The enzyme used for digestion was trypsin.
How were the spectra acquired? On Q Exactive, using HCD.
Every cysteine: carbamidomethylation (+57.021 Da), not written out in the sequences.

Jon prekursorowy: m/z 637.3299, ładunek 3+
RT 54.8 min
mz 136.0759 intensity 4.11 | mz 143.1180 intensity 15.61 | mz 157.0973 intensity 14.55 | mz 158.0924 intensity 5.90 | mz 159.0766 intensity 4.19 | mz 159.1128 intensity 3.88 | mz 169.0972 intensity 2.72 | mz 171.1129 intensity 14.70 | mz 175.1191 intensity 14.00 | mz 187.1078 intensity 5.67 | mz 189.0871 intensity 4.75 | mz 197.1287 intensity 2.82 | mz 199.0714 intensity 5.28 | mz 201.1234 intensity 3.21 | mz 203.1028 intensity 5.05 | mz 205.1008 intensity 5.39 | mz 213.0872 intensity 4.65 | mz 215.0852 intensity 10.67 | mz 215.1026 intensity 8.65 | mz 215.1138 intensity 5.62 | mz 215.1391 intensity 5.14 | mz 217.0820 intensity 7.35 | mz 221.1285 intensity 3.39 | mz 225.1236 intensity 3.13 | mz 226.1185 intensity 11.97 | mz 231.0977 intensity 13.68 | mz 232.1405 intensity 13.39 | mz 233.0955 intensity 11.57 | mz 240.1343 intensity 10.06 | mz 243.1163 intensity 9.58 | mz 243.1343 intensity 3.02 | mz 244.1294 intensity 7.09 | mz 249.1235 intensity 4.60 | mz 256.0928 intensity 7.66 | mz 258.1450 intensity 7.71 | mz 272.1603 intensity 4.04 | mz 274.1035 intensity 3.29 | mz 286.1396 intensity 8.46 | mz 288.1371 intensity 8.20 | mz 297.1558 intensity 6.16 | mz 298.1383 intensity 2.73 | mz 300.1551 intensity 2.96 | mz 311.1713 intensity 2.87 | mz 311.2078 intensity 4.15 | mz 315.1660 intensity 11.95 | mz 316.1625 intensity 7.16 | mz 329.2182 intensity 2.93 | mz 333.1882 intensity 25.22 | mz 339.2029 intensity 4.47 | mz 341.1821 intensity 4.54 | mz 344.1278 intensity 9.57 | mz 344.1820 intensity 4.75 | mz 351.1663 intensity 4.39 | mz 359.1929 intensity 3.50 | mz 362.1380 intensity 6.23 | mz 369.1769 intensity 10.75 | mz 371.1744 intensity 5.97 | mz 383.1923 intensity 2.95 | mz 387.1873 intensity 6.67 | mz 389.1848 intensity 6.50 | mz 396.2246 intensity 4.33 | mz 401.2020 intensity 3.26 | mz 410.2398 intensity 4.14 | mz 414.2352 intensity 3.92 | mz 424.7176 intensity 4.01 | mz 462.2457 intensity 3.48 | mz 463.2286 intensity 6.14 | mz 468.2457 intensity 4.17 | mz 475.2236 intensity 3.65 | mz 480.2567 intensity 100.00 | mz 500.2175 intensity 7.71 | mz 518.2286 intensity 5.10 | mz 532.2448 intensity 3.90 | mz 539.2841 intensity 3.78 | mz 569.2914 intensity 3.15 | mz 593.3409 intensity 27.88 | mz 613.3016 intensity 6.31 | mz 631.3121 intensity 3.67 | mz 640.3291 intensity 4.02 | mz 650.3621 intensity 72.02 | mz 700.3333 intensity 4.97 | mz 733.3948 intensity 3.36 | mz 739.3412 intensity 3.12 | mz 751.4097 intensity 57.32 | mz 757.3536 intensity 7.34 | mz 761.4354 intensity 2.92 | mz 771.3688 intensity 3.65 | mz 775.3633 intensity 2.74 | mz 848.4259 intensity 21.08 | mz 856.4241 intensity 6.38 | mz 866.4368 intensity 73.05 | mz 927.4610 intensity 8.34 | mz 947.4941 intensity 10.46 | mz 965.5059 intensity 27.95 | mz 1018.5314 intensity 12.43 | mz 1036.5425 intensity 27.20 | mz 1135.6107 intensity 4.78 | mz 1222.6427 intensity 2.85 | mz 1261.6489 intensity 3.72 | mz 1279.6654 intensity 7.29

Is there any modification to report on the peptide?
Nope.

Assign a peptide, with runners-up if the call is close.
GVMTELGSVAVDTGIFTGR (99%)

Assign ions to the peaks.
480.2567: y4+
866.4368: y8+
650.3621: y6+
751.4097: y7+
965.5059: y9+
593.3409: y5+
1036.5425: y10+
333.1882: y3+
848.4259: y8-H2O+
143.1180: int. LG-CO
171.1129: int. LG
157.0973: b2+
175.1191: y1+
231.0977: int. TE
232.1405: y2+
1018.5314: y10-H2O+
226.1185: int. GSV-H2O
315.1660: int. GSVA
233.0955: int. MT
215.0852: int. MT-H2O
947.4941: y9-H2O+
240.1343: int. LGS-H2O
344.1278: int. MTE-H2O
215.1026: int. VD
286.1396: int. AVD
927.4610: b10-H2O+
288.1371: b3+
258.1450: int. LGS
500.2175: b5-H2O+
256.0928: int. DTG-H2O
217.0820: int. DT
757.3536: b8-H2O+
1279.6654: y13+
316.1625: y3-NH3+
244.1294: int. GSV
387.1873: int. ELGS
389.1848: b4+
856.4241: b9-H2O+
613.3016: b6-H2O+
362.1380: int. MTE
463.2286: y4-NH3+
371.1744: b4-H2O+
158.0924: y1-NH3+
187.1078: int. SV
215.1138: y2-NH3+
205.1008: int. MT-CO
199.0714: int. DT-H2O
215.1391: int. EL-CO
518.2286: b5+
203.1028: int. TE-CO
1135.6107: y11+
344.1820: int. TEL
189.0871: int. DT-CO
213.0872: int. TE-H2O
249.1235: int. FT
159.0766: int. TG
272.1603: int. TGI
424.7176: y8-H2O++
159.1128: int. SV-CO
1261.6489: y13-H2O+
631.3121: b6+
475.2236: int. MTEL
462.2457: y4-H2O+
221.1285: int. FT-CO
733.3948: y7-H2O+
274.1035: int. DTG
401.2020: int. TELG
225.1236: int. EL-H2O
243.1343: int. EL
300.1551: int. ELG
1222.6427: y12+
775.3633: b8+
169.0972: int. SV-H2O

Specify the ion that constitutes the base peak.
That peak, m/z 480.2567, is y4+: the last 4 residues (FTGR), charge 1+.

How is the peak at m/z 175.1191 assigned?
m/z 175.1191 is due to y1+, that is, the last residue (R), charge 1+.

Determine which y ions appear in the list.
y1, y2, y3, y4, y5, y6, y7, y8, y9, y10, y11, y12 and y13.